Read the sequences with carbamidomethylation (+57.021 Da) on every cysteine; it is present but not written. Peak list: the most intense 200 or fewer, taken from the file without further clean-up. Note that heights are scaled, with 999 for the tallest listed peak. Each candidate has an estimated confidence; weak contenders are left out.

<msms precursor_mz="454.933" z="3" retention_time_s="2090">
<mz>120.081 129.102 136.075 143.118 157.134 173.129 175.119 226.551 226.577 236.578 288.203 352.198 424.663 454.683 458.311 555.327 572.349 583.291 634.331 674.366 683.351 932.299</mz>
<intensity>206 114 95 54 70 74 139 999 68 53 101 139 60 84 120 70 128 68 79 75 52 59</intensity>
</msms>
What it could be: {"ITHPVGSVNGILR": 0.90}
Modifications: none
Elemental formula: C60H103N19O17
Calculated mass: 1361.7779 Da
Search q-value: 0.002
Order not shown by the fragments: I1-H3, P4-V8, G10-I11
Assignments: 352.20 (b3), 175.12 (y1), 572.35 (y5), 458.31 (y4), 288.20 (y2), 674.37 (b7-H2O), 555.33 (y5-NH3)

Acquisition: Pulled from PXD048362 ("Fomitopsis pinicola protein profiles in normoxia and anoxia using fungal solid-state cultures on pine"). Sample: Fomitopsis pinicola. Digestion of the proteins employed trypsin. Source instrument: Orbitrap Exploris 480.